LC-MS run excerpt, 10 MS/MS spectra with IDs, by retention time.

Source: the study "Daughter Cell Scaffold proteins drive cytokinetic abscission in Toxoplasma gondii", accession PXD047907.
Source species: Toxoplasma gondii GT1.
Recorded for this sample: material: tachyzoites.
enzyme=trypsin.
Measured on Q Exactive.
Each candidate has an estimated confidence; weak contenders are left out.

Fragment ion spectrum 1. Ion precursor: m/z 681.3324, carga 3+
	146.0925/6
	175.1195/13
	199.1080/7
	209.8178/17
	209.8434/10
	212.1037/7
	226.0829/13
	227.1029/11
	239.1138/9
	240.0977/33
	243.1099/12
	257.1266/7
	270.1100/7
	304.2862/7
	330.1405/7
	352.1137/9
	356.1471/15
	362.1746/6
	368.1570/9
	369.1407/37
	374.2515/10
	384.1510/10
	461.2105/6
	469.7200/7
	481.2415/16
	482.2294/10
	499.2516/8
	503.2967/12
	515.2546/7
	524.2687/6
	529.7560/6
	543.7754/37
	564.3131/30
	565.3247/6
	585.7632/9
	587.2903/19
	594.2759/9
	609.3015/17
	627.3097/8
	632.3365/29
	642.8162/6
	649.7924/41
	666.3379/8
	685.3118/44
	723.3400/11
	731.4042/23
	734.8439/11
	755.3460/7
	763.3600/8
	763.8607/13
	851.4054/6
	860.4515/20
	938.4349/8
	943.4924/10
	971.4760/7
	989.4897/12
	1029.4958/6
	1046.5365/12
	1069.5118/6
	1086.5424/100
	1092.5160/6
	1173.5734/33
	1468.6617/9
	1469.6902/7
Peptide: QQELQNQSPEEVEEAKR
Confidence: 0.99
Lower-ranked matches: none
Theoretical neutral mass: 2040.9712 Da; Measured neutral mass: 2040.975 Da; Order not fixed by the main ion series: E3-L4, N6-Q7, A15-K16
Peak assignments:
ion	m/z
y1	175.1195
int PE-CO	199.1080
int PE	227.1029
b2-H2O	239.1138
b2-NH3	240.0977
int QN	243.1099
b2	257.1266
int NQS	330.1405
int PEE	356.1471
b3-H2O	368.1570
b3-NH3	369.1407
y3	374.2515
b4-H2O	481.2415
b4-NH3	482.2294
b4	499.2516
y4	503.2967
y9++	543.7754
y10++	587.2903
b5-H2O	609.3015
b5	627.3097
y5	632.3365
b6-H2O	723.3400
y6	731.4042
y13-H2O++	763.3600
y13-NH3++	763.8607
b7-H2O	851.4054
y7	860.4515
b8-H2O	938.4349
y8-H2O	971.4760
y8	989.4897
y9-NH3	1069.5118
y9	1086.5424
y10	1173.5734

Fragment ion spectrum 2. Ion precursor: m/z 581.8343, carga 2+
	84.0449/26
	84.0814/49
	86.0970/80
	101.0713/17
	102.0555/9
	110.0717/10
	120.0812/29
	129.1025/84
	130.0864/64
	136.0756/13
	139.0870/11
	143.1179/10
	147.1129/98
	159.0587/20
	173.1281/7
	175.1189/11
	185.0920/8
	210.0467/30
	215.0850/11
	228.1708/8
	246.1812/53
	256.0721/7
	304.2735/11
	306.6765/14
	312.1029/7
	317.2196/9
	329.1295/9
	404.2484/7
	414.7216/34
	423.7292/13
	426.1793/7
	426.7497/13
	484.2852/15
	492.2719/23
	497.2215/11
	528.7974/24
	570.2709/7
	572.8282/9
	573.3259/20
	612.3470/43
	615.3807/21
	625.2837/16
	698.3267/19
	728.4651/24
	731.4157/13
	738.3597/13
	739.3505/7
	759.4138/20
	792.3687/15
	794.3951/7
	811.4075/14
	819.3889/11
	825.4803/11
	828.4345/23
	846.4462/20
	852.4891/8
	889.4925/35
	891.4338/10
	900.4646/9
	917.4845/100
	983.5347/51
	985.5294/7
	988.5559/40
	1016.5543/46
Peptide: RVEVQFSAVK
Confidence: 0.99
Lower-ranked matches: none
Theoretical neutral mass: 1161.6506 Da; Measured neutral mass: 1161.654 Da; Order not fixed by the main ion series: R1-V4
Peak assignments:
ion	m/z
imm. E-H2O	84.0449
imm. K-NH3	84.0814
imm. Q	101.0713
imm. E	102.0555
imm. F	120.0812
y1-H2O	129.1025
y1-NH3	130.0864
y1	147.1129
y2-H2O	228.1708
y2	246.1812
b5++	306.6765
y3	317.2196
y4	404.2484
b7-H2O++	414.7216
b7++	423.7292
b4	484.2852
precursor-H2O++	572.8282
b5	612.3470
a6	731.4157
b6	759.4138
b7-H2O	828.4345
b7	846.4462
a8	889.4925
b8-NH3	900.4646
b8	917.4845
y9-H2O	988.5559
b9	1016.5543

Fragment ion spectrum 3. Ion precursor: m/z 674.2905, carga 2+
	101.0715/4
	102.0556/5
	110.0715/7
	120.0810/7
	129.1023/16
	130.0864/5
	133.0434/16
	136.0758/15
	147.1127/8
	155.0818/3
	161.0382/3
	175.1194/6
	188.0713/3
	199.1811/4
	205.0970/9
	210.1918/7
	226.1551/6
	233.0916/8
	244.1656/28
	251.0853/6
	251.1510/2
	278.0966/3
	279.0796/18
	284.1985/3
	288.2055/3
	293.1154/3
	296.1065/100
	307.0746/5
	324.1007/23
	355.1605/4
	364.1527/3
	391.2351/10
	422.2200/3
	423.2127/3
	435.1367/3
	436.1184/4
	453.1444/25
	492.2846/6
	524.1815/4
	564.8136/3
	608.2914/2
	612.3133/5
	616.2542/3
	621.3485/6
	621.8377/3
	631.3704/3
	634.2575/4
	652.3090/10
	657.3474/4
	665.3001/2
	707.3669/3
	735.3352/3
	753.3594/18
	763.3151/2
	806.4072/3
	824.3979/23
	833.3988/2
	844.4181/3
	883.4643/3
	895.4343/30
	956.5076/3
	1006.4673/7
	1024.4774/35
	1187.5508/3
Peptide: C(cam)YEAATC(cam)TFPK
Confidence: 0.99
Lower-ranked matches: none
Theoretical neutral mass: 1346.5635 Da; Measured neutral mass: 1346.566 Da; Order not fixed by the main ion series: none
Peak assignments:
ion	m/z
imm. E	102.0556
imm. F	120.0810
y1-H2O	129.1023
y1-NH3	130.0864
a1	133.0434
imm. Y	136.0758
y1	147.1127
y2-H2O	226.1551
y2	244.1656
int YE	293.1154
a2	296.1065
b2	324.1007
int YEA	364.1527
y3	391.2351
b3-H2O	435.1367
b3	453.1444
y4	492.2846
b4	524.1815
y5	652.3090
y6	753.3594
y7	824.3979
y8	895.4343
y9-H2O	1006.4673
y9	1024.4774
y10	1187.5508

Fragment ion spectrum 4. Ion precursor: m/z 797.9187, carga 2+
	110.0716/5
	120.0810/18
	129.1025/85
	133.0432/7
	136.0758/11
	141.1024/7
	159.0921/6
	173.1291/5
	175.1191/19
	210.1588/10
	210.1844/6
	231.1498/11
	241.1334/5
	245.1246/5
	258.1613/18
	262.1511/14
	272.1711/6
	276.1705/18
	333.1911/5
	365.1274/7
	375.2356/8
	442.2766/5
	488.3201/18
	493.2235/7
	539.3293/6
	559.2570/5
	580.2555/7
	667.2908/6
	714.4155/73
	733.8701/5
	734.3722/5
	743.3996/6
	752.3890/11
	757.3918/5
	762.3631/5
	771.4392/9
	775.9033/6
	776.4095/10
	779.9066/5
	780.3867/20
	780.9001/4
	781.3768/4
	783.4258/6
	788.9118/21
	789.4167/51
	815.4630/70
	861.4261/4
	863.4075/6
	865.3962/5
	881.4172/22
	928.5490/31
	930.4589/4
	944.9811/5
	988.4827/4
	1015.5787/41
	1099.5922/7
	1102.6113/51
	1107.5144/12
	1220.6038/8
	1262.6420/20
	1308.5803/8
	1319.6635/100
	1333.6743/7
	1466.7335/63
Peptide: KFGC(cam)SSITPELISR
Confidence: 0.99
Lower-ranked matches: none
Theoretical neutral mass: 1593.8185 Da; Measured neutral mass: 1593.823 Da; Order not fixed by the main ion series: P9-E10
Peak assignments:
ion	m/z
imm. F	120.0810
imm. C(cam)	133.0432
y1	175.1191
y2-NH3	245.1246
b2-H2O	258.1613
y2	262.1511
b2	276.1705
b3	333.1911
int FGC(cam)	365.1274
y3	375.2356
y4	488.3201
b4	493.2235
b5	580.2555
b6	667.2908
y6	714.4155
y13++	733.8701
y13++ isotope	734.3722
b7-H2O	762.3631
precursor-H2O++	788.9118
y7	815.4630
b8-H2O	863.4075
b8	881.4172
y8	928.5490
y9	1015.5787
y10	1102.6113
b10	1107.5144
b11	1220.6038
y11	1262.6420
y12	1319.6635
b12	1333.6743
y13	1466.7335

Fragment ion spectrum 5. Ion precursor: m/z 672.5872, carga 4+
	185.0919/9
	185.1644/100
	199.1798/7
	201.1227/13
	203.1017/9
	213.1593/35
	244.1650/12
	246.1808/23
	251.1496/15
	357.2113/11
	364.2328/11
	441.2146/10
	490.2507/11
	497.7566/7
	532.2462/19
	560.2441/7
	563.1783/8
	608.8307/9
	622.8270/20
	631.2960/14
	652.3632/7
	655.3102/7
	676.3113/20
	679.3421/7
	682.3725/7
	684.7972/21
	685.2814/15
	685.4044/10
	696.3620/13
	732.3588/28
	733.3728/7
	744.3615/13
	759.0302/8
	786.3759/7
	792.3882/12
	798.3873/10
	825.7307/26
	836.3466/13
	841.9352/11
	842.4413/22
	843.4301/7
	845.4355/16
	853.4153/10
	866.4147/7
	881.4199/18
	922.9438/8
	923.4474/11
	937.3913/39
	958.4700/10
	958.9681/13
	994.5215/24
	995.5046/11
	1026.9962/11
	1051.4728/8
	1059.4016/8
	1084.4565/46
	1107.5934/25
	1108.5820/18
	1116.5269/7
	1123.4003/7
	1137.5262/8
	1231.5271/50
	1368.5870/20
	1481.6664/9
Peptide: IVTTGYHALHLIHFFTC(cam)GEDEVK
Confidence: 0.99
Lower-ranked matches: none
Theoretical neutral mass: 2686.3214 Da; Measured neutral mass: 2686.320 Da; Order not fixed by the main ion series: I1-V2, T3-Y6, H10-L11, G18-E19, D20-E21, V22-K23
Peak assignments:
ion	m/z
int TT-H2O	185.0919
a2	185.1644
int VT	201.1227
int TT	203.1017
b2	213.1593
y2	246.1808
int LH	251.1496
y3-H2O	357.2113
int LHL	364.2328
y4	490.2507
y6	676.3113
y11++	684.7972
b19+++	733.3728
y21+++	825.7307
y7	836.3466
b8	843.4301
y14++	866.4147
y15++	922.9438
y15++ isotope	923.4474
y8	937.3913
y16++	958.4700
y16++ isotope	958.9681
y17++	1026.9962
y9	1084.4565
y10	1231.5271
y11	1368.5870
y12	1481.6664

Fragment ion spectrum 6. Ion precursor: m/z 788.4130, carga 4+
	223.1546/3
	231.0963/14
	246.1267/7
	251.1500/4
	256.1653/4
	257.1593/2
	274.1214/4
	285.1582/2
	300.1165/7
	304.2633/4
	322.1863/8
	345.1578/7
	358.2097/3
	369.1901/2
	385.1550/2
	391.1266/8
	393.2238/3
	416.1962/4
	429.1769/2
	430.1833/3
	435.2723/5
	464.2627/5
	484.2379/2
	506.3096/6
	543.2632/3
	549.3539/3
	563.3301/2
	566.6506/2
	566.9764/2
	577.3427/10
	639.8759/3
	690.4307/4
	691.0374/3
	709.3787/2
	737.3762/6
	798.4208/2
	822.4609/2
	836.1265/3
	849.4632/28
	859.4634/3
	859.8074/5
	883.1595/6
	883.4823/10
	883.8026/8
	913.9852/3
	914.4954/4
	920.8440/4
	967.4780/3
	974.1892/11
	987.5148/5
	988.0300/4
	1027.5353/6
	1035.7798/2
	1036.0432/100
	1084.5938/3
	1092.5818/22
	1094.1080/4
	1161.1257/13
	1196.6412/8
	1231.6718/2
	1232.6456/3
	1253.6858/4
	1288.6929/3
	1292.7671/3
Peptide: TEC(cam)LAALAHLPFEPNVRPSLFSHQLFR
Confidence: 0.99
Lower-ranked matches: none
Theoretical neutral mass: 3149.6233 Da; Measured neutral mass: 3149.623 Da; Order not fixed by the main ion series: T1-E2, A6-L7, P14-R17, P18-H23, F26-R27
Peak assignments:
ion	m/z
int HL-CO	223.1546
b2	231.0963
int C(cam)L-CO	246.1267
int HL	251.1500
int LAA	256.1653
int C(cam)L	274.1214
y2	322.1863
int C(cam)LA	345.1578
b3	391.1266
int ALAH	393.2238
int C(cam)LAA	416.1962
y3	435.2723
b9++	484.2379
y4	563.3301
y14+++	566.6506
y17+++	691.0374
y14++	849.4632
y22+++	859.4634
y23+++	883.1595
y15++	913.9852
y24+++	920.8440
b9	967.4780
y25+++	974.1892
y16++	987.5148
y17-NH3++	1027.5353
y17++	1036.0432
y18++	1092.5818
y19++	1161.1257
y20++	1196.6412
y10	1231.6718
y22++	1288.6929

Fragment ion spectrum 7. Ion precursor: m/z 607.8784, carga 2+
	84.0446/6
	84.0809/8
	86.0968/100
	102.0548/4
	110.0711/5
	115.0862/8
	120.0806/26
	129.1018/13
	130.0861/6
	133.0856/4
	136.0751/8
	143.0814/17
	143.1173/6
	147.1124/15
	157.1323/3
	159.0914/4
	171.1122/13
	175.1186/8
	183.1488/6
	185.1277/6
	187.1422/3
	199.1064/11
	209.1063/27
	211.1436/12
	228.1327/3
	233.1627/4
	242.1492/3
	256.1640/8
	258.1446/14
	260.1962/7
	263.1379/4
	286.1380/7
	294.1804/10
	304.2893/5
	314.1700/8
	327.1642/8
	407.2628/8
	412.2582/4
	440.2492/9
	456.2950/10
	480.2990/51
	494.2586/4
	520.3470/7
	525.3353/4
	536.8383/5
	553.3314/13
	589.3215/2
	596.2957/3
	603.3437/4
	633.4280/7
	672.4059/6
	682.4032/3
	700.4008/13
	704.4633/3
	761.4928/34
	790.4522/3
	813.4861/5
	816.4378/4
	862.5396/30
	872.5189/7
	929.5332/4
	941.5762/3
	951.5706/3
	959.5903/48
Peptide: AALPTGALLFIK
Confidence: 0.99
Lower-ranked matches: none
Theoretical neutral mass: 1213.7434 Da; Measured neutral mass: 1213.742 Da; Order not fixed by the main ion series: none
Peak assignments:
ion	m/z
imm. K-NH3	84.0809
imm. L/I	86.0968
a2	115.0862
imm. F	120.0806
y1-H2O	129.1018
y1-NH3	130.0861
b2	143.0814
y1	147.1124
int AL-CO	157.1323
int PT-CO	171.1122
int LP-CO	183.1488
int AL	185.1277
int PT	199.1064
int LP	211.1436
int GAL	242.1492
b3	256.1640
y2	260.1962
int PTGA	327.1642
y3	407.2628
int PTGAL	440.2492
y9++	480.2990
y4	520.3470
y10++	536.8383
int PTGALL	553.3314
y5	633.4280
y6	704.4633
y7	761.4928
y8	862.5396
y9-H2O	941.5762
y9	959.5903

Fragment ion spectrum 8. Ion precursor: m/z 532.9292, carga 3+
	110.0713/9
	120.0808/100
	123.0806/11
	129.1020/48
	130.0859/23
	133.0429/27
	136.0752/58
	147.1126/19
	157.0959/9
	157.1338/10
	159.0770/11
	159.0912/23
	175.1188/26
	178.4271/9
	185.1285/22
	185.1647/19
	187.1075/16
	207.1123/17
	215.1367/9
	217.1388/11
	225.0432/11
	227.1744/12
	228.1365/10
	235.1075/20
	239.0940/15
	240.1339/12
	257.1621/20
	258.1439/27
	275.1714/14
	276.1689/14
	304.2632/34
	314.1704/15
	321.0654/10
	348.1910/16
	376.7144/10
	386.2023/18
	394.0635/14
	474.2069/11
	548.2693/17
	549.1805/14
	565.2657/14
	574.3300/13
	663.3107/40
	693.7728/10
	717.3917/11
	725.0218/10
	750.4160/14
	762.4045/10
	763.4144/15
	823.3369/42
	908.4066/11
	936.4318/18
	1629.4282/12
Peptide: YAIEALLC(cam)C(cam)VEQK
Confidence: 0.99
Lower-ranked matches: none
Theoretical neutral mass: 1595.7688 Da; Measured neutral mass: 1595.766 Da; Order not fixed by the main ion series: Y1-A2, E4-A5, C9-E11
Peak assignments:
ion	m/z
y1-H2O	129.1020
y1-NH3	130.0859
imm. C(cam)	133.0429
imm. Y	136.0752
y1	147.1126
a2	207.1123
b2	235.1075
y2-H2O	257.1621
y2-NH3	258.1439
y2	275.1714
int AIE	314.1704
b3	348.1910
y3-H2O	386.2023
b5	548.2693
int C(cam)C(cam)VE	549.1805
y5	663.3107
y6	823.3369
y7	936.4318

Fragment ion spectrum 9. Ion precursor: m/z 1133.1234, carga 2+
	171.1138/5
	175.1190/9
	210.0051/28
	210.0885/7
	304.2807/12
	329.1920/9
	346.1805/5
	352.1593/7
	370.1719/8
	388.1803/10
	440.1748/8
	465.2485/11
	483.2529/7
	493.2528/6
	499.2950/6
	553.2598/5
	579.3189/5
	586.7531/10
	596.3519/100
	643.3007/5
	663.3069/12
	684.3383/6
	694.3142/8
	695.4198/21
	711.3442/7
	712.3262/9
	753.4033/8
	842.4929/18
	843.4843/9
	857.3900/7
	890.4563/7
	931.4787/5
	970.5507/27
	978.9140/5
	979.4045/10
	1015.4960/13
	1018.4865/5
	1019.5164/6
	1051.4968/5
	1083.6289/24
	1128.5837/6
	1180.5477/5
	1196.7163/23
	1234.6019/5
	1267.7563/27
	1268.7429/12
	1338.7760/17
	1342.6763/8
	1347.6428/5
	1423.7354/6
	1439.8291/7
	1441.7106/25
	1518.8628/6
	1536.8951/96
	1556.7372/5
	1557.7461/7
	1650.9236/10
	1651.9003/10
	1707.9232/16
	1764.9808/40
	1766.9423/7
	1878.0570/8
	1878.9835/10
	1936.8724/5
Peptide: GSTAALGGNPTAALLQFVPGLGPR
Confidence: 0.99
Lower-ranked matches: none
Theoretical neutral mass: 2264.2277 Da; Measured neutral mass: 2264.232 Da; Order not fixed by the main ion series: G1-A5, G20-L21, G22-P23
Peak assignments:
ion	m/z
int LG	171.1138
y1	175.1190
y3	329.1920
b5-H2O	370.1719
b5	388.1803
b6-H2O	483.2529
y5	499.2950
y6-NH3	579.3189
y6	596.3519
y7	695.4198
b9-H2O	711.3442
b9-NH3	712.3262
y8	842.4929
y9	970.5507
b13-H2O	1051.4968
y10	1083.6289
y11	1196.7163
y12	1267.7563
y13	1338.7760
b16	1423.7354
y14	1439.8291
y15-H2O	1518.8628
y15	1536.8951
y16	1650.9236
b18-H2O	1651.9003
y17	1707.9232
y18	1764.9808
b19	1766.9423
y19	1878.0570

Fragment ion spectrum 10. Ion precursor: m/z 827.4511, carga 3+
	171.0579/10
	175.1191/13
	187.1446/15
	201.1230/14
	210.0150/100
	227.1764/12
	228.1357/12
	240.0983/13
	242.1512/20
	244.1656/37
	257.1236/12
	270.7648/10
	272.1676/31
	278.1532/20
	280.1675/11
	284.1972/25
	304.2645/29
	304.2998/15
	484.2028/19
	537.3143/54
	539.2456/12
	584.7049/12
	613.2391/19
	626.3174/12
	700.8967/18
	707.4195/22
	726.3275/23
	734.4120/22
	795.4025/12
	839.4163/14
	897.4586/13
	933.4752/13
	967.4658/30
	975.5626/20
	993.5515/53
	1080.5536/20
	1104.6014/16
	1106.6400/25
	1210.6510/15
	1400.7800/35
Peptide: VAIAPEGAEELPSLQQLETLLMK
Confidence: 0.90
Lower-ranked matches: none
Theoretical neutral mass: 2479.3244 Da; Measured neutral mass: 2479.331 Da; Order not fixed by the main ion series: V1-I3, A4-E10, P12-Q15, Q16-L17, E18-L21, M22-K23
Peak assignments:
ion	m/z
y2	278.1532
b3	284.1972
int PEGAE	484.2028
y12++	700.8967
y6	734.4120
b10	967.4658
y8	975.5626
b11	1080.5536
y12	1400.7800